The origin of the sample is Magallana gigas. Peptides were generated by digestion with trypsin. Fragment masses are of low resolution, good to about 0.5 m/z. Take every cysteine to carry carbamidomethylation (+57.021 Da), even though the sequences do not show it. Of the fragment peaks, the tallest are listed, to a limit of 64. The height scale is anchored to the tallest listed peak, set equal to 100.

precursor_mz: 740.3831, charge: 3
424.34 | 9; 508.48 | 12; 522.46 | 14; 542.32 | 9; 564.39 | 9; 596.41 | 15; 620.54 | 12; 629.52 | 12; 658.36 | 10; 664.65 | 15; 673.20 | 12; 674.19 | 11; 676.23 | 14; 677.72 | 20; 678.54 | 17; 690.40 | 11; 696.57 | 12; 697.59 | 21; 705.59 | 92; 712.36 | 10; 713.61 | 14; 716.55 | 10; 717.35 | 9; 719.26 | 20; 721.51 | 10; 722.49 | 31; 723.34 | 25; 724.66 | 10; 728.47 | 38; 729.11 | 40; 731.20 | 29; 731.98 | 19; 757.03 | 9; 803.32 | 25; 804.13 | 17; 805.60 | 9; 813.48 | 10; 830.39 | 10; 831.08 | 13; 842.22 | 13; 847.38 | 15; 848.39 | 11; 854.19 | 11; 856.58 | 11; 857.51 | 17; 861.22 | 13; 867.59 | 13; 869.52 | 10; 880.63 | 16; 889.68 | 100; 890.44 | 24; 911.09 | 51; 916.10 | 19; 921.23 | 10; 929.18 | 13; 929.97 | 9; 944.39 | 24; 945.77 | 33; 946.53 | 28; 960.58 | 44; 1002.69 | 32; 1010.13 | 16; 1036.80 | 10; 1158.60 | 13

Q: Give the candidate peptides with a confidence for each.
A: QSILGDNHPVTISSLDFFTK
How sure: 99%
Other contenders: none

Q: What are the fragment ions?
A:
mz,ion
542.32,y4
596.41,b6-H2O
629.52,y11++ or b12-H2O++
728.47,b7
857.51,y7
861.22,y15++
889.68,y16++
944.39,y8
945.77,y17++
1002.69,y18++
1158.60,y10

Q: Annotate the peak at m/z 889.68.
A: It is y16++ at m/z 889.68: the last 16 residues (GDNHPVTISSLDFFTK), charge 2+.